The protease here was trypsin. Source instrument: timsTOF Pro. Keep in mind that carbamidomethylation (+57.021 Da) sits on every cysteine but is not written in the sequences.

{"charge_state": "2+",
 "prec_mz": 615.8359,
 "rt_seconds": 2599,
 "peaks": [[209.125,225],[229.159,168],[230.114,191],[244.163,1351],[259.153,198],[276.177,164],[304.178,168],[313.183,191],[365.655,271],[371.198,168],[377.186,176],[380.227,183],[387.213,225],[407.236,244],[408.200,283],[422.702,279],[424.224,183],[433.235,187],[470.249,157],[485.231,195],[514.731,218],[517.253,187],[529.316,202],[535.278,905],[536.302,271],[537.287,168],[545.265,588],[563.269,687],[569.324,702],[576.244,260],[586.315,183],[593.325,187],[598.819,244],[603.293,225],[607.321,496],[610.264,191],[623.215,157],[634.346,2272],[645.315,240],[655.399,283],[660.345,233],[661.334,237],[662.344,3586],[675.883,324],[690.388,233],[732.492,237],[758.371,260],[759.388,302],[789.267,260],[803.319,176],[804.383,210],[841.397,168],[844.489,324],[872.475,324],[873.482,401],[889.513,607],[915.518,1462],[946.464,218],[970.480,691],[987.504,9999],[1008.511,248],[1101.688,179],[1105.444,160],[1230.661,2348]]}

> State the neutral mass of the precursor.
(m/z − 1.00728) × 2 = 1229.657 Da.

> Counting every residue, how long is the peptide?
Length: 10 residues.

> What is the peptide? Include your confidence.
- RFQMVPLDPK [0.99]

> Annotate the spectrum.
244.163 -> y2; 276.177 -> a2; 304.178 -> b2; 371.198 -> b6-H2O++; 535.278 -> a4; 545.265 -> b4-H2O; 563.269 -> b4; 569.324 -> y5; 607.321 -> parent-NH3++; 634.346 -> a5; 645.315 -> b5-NH3; 662.344 -> b5; 759.388 -> b6; 872.475 -> b7; 970.480 -> b8-NH3; 987.504 -> b8; 1230.661 -> parent

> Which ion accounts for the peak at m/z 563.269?
The annotation at m/z 563.269 is b4, which stands for the first 4 residues (RFQM), charge 1+.